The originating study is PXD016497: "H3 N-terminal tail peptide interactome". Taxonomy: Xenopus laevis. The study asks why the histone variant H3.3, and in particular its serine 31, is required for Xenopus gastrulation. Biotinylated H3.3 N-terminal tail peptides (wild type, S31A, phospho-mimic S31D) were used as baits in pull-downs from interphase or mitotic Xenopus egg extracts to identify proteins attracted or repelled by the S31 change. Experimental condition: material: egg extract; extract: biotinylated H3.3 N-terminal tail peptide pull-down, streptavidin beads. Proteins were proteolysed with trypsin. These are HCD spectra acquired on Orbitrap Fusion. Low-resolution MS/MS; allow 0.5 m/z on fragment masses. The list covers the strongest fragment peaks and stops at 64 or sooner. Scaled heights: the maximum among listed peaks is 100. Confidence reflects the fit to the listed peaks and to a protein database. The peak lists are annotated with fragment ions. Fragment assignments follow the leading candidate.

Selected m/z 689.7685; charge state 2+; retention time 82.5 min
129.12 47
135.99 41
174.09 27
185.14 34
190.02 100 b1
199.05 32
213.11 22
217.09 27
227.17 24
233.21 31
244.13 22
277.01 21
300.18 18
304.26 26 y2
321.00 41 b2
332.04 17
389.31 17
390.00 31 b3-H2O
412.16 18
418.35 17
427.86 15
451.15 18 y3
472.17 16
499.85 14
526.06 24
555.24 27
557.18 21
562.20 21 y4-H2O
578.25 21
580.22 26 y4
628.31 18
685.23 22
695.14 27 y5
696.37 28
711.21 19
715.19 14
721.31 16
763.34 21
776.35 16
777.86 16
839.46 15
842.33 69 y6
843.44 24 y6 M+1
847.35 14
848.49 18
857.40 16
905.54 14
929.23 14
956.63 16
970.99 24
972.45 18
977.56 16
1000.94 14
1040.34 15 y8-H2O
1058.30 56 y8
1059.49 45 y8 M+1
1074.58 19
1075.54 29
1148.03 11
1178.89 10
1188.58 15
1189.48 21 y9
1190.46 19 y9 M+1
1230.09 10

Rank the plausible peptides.
[Acetyl]-M[Oxidation]MSEFDEFER 85% / [Acetyl]-MM[Oxidation]SEFDEFER 10%
Same sequence; the site is what is uncertain.

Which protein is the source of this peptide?
Splicing factor U2AF subunit (u2af2.S, A0A1L8FGS2), residues 1 to 10; the same sequence is also encoded elsewhere (other genes: 1).